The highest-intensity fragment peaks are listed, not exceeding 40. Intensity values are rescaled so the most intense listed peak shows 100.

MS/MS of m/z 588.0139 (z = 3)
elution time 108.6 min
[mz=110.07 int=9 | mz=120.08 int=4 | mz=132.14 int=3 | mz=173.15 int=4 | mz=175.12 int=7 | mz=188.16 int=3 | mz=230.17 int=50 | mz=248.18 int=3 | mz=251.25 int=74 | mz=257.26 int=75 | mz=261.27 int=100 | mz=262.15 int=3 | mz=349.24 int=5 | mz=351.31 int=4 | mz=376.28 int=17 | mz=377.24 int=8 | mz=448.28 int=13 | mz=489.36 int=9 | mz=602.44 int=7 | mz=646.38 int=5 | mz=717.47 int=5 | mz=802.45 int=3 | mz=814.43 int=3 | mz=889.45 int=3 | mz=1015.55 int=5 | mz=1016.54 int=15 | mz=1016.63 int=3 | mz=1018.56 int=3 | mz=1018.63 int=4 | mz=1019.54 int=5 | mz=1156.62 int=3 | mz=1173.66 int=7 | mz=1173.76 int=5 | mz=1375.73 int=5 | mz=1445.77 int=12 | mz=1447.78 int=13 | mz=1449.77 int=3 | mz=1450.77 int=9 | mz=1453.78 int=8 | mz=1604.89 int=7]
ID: (tmt)-FAPTQDRDLLK(tmt) (highly likely)
Mods: a TMT 6/10/11-plex tag on the N-terminus and a TMT 6/10/11-plex tag on K11
Chemical formula: C74[13C]8H134N18[15N]2O22
Monoisotopic mass: 1761.0191 Da
Explained intensity: 24%
Bond coverage: 8 of 10
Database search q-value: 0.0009
Protein match: Erythrocyte membrane protein band 4.1 (MGAL_10B051816, A0A8B6ENJ2)
Taxon: Mytilus galloprovincialis
Observed mass: 1761.020 Da
Stretches of unproven order: P3-T4, Q5-D6
Fragment matches: immonium F (120.08); intact tag (230.17); a1 (349.24); y1 (376.28); b1 (377.24); b2 (448.28); y2 (489.36); y3 (602.44); b4 (646.38); y4 (717.47); b6 (889.45)

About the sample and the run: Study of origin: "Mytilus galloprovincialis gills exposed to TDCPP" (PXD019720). The sample was prepared from Mytilus galloprovincialis. The sample: run type: fraction series; material: gills; mixed conditions: control, solvent control (acetone) and TDCPP 10 µg/L at 7 and 28 days; extract: high pH reversed-phase peptide fraction; fraction: fraction 5. The sample was digested using trypsin. The instrument was LTQ Orbitrap Elite.